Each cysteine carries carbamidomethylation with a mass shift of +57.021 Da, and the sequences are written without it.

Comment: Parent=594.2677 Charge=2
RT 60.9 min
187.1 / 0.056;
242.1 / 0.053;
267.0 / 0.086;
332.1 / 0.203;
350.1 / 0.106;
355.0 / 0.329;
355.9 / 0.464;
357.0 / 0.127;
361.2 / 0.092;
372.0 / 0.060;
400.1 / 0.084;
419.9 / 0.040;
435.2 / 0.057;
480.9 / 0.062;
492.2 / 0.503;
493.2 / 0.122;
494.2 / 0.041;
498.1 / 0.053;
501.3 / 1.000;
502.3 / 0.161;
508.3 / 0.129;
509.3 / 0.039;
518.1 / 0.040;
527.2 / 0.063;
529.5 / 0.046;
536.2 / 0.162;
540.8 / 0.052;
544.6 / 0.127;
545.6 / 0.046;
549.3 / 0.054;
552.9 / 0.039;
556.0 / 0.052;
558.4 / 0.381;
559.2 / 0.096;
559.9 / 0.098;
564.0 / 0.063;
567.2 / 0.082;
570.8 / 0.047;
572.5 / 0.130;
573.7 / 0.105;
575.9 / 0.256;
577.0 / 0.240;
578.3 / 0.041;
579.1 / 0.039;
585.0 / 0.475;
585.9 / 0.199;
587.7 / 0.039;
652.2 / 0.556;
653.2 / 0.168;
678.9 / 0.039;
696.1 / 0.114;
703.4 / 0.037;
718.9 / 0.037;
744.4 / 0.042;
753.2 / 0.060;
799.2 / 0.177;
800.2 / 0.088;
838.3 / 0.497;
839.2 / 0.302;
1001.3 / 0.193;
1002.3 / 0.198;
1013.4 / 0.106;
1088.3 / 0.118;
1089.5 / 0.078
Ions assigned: 435.2 [y3], 492.2 [y4], 652.2 [y5], 838.3 [y6], 1001.3 [y7], 501.3 [y7^2], 1088.3 [y8], 544.6 [y8^2], 187.1 [b2], 350.1 [b3], 536.2 [b4], 696.1 [b5], 753.2 [b6], 1013.4 [b8], 332.1 [b3-18], 518.1 [b4-18], 585.0 [prec-18^2], 493.2 [y4+i], 653.2 [y5+i], 839.2 [y6+i]
Ranked matches:
- VSYWCGPYR | 0.99
PTMs: only the fixed ones; Elemental formula: C55H74N14O14S; Calculated monoisotopic mass: 1186.5230 Da; Error: -1.8 ppm; Intensity explained: 51%; Bonds covered: 7 of 8; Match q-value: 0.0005; Neutral mass: 1186.521 Da; Residues whose order the peaks leave open: P7-Y8

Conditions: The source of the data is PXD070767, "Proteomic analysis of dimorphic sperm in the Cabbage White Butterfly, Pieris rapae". Organism: Pieris rapae rapae. Sample details: health: wild-caught adult male. For digestion, trypsin was used. Instrument and fragmentation method: Orbitrap Fusion Lumos, CID. Low-resolution MS/MS; allow 0.5 m/z on fragment masses.